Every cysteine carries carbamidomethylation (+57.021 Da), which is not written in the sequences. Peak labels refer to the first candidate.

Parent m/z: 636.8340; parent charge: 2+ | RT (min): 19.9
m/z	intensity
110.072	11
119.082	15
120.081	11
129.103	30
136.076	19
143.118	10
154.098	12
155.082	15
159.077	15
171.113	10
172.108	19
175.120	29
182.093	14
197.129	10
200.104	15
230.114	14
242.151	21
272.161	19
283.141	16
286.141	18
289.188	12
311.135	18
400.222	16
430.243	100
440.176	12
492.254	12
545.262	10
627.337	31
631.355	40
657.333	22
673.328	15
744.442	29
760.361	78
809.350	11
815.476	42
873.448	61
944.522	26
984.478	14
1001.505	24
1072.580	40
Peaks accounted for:
* 175.120 = y1 +R
* 631.355 = y6
* 744.442 = y7 +L
* 815.476 = y8 +A
* 944.522 = y9 +E
* 1072.580 = y11 +GA
* 200.104 = b2 +QA
* 182.093 = b2-H2O
* 311.135 = b4-NH3
* 440.176 = b5-NH3
* 172.108 = a2
* 627.337 = precursor-H2O++
* 242.151 = int AVA
* 272.161 = int ALS
* 400.222 = int ALSQ
Best match: QAGAEALSQAVAR as its M+1 isotope (0.50); alternatively Q[Deamidated]AGAEALSQAVAR (0.40)
The extra dalton could be deamidation or an isotope peak.
From protein: Stalled ribosome sensor GCN1 (GCN1, Q92616) | Species: Homo sapiens | Precursor neutral mass: 1271.653 Da (M+1 peak)

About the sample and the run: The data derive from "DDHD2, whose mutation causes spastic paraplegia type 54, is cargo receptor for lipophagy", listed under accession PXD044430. The sample was obtained from Homo sapiens. The sample: strain: 293T; material: cell lysate; genotype: FLAG-DDHD2 overexpression; treatment: oleic acid; extract: anti-FLAG immunoprecipitation. Protein digestion was performed with trypsin. The instrument in this experiment was Orbitrap Fusion Lumos; ions were fragmented by HCD.